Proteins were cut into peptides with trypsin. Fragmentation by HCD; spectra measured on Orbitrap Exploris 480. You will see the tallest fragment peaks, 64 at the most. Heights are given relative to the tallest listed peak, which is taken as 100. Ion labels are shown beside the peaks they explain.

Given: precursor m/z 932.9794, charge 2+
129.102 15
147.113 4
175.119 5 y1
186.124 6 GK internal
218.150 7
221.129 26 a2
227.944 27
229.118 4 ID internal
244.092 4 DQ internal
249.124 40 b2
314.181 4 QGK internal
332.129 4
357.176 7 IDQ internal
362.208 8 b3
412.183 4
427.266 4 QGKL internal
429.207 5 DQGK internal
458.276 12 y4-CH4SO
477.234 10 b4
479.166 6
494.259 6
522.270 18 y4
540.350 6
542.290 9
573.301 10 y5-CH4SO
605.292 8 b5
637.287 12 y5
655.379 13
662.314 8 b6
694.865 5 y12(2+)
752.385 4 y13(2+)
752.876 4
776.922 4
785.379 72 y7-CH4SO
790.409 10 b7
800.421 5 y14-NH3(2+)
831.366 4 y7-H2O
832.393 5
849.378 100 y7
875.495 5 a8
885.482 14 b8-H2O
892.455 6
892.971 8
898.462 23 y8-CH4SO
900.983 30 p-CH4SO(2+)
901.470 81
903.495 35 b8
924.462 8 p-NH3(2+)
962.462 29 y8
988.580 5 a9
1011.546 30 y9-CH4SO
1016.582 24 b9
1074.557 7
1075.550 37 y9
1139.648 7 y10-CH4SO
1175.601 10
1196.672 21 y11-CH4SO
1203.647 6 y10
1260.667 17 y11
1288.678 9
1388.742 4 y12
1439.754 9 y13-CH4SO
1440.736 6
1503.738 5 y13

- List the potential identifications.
  #1 TFIDQGKLIPDDVM(ox)TR 99%

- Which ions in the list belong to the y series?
  y1, y4, y5, y7, y8, y9, y10, y11, y12 and y13.